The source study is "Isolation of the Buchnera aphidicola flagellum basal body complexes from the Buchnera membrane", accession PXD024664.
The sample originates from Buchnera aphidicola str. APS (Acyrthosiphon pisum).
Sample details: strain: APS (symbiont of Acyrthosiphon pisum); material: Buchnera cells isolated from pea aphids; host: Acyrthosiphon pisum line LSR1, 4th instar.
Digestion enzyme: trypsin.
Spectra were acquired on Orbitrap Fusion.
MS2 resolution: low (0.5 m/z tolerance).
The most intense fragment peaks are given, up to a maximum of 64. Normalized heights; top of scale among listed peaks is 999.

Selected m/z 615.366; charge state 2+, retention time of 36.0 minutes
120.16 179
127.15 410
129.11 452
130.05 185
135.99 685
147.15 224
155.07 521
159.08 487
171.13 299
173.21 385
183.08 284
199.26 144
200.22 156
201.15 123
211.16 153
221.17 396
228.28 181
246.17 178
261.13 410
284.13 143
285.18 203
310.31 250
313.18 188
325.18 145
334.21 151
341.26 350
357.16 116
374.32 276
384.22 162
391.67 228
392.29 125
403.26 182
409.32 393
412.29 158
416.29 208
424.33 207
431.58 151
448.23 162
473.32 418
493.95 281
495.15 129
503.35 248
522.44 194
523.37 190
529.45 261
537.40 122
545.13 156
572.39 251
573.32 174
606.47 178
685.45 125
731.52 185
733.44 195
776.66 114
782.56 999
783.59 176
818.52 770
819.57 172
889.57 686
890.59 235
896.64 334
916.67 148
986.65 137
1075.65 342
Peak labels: 129.11: y1-H2O+ | 147.15: y1+ | 221.17: b2+ | 261.13: y2+ | 334.21: b3+ | 374.32: y3+ | 448.23: b4+ | 473.32: y4+ | 572.39: y5+ | 606.47: parent-H2O++ | 685.45: y6+ | 782.56: y7+ | 783.59: y7+ isotope | 896.64: y8+
Call: YGLNPIVVINK
Estimated probability: 99%
PTMs: none | Chemical formula: C58H96N14O15 | Calculated mass: 1228.7180 Da | Intensity explained: 27% | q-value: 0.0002 | From protein: Large ribosomal subunit assembly factor BipA (bipA, P57508) | Residues: 119-129 | Precursor neutral mass: 1228.717 Da | Stretches of unproven order: Y1-G2